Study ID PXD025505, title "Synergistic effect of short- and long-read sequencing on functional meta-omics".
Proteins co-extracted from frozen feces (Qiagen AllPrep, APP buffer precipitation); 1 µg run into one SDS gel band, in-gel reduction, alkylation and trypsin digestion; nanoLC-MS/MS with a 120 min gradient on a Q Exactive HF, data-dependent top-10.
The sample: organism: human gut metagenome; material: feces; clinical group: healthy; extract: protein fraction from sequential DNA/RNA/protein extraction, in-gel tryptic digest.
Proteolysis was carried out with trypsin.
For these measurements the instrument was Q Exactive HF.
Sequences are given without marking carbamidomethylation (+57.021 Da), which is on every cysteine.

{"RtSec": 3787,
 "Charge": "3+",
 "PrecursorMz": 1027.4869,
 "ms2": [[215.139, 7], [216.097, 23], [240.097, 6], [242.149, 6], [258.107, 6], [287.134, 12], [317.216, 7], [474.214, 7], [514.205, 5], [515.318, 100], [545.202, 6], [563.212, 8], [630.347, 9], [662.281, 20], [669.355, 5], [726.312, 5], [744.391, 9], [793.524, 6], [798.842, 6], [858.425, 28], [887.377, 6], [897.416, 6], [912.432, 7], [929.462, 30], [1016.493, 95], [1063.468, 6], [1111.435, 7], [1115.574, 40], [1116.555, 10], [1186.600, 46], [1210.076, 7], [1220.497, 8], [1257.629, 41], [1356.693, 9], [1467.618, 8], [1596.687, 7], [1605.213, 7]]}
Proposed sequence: SQAEM[+15.9949]VGDNYDKIEQVAAVSANNDPTIGK (confidence 99%)
Theoretical neutral mass: 3079.4404 Da; Error: -0.5 ppm; Share of listed intensity explained: 89%; Bond coverage: 18 of 28; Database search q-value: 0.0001; Order not fixed by the main ion series: S1-Q2, E4-M5, G7-Y10, D11-I13, P25-T26, I27-K29
Assignments:
m/z 317.216: y3
m/z 515.318: y5
m/z 630.347: y6
m/z 744.391: y7
m/z 858.425: y8
m/z 929.462: y9
m/z 1016.493: y10
m/z 1115.574: y11
m/z 1186.600: y12
m/z 1257.629: y13
m/z 1356.693: y14
m/z 1210.076: y23++
m/z 216.097: b2
m/z 287.134: b3
m/z 563.212: b5
m/z 662.281: b6
m/z 1111.435: b10
m/z 1467.618: b13
m/z 1596.687: b14
m/z 798.842: b14++
m/z 912.432: y9-NH3
m/z 545.202: b5-H2O
m/z 215.139: int(TI)
m/z 240.097: int(EQ-H2O)
m/z 242.149: int(VAA)
m/z 258.107: int(EQ)